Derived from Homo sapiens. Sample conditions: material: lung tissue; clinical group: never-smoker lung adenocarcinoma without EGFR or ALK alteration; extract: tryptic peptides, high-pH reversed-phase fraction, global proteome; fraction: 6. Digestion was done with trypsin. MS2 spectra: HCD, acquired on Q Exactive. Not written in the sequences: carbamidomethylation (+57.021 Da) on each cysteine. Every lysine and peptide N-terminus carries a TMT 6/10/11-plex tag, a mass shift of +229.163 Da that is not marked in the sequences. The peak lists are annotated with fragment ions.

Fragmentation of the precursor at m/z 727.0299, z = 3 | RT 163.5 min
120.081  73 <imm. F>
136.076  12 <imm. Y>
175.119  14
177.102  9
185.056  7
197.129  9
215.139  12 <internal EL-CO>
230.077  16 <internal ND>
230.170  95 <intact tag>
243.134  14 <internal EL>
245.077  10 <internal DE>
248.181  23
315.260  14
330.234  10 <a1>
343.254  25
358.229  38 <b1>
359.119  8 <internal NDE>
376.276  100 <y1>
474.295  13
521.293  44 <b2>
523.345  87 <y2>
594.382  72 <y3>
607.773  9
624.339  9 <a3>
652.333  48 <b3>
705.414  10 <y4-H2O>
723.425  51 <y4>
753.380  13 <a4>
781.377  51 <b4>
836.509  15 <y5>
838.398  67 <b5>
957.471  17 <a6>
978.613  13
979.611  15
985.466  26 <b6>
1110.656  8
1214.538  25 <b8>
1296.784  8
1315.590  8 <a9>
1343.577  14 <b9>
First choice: QYMEGFNDELEAFK (prob. 99%)
Calculated mass: 2178.0709 Da; Precursor mass error: -1.4 ppm; Cleavages seen: 12 of 13; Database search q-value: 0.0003; Organism: Homo sapiens; Order not shown by the fragments: N7-D8